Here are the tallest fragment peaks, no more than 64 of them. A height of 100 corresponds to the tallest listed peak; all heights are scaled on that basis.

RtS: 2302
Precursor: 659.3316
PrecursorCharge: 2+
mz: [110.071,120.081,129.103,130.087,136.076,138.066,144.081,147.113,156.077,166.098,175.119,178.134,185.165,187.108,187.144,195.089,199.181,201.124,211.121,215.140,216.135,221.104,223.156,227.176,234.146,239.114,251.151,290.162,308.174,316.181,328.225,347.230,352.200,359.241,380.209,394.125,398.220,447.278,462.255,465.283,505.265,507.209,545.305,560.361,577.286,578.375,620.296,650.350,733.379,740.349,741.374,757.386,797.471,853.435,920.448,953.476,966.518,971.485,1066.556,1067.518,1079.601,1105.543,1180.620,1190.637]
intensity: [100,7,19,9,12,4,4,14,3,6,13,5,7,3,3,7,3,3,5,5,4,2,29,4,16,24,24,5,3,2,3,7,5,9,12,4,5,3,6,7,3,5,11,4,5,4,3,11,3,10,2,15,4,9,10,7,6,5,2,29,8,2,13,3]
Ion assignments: 110.071 imm(H) | 120.081 imm(F) | 136.076 imm(Y) | 175.119 y1 | 223.156 a2 | 251.151 b2 | 359.241 y3 | 380.209 b3-H2O | 398.220 b3 | 545.305 y5 | 757.386 y7 | 920.448 y8 | 1067.518 y9
Putative peptide: HLFYPDADALR
Chance of being right: 0.99
Alternatives: -
Modified residues: none | Monoisotopic mass: 1316.6513 Da | Intensity explained: 48% | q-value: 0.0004 | Order not fixed by the main ion series: H1-L2, P5-D6, A7-D8, A9-L10
Apparently also in the isolation window: HTLIIYDDLSK (2+), giving 147.113 y1 | 234.146 y2 | 239.114 b2 | 347.230 y3 | 352.200 b3 | 462.255 y4 | 465.283 b4 | 577.286 y5 | 740.349 y6 | 853.435 y7 | 966.518 y8 | 971.485 b8 | 1079.601 y9

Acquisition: Enzyme: trypsin. Fragmented by HCD.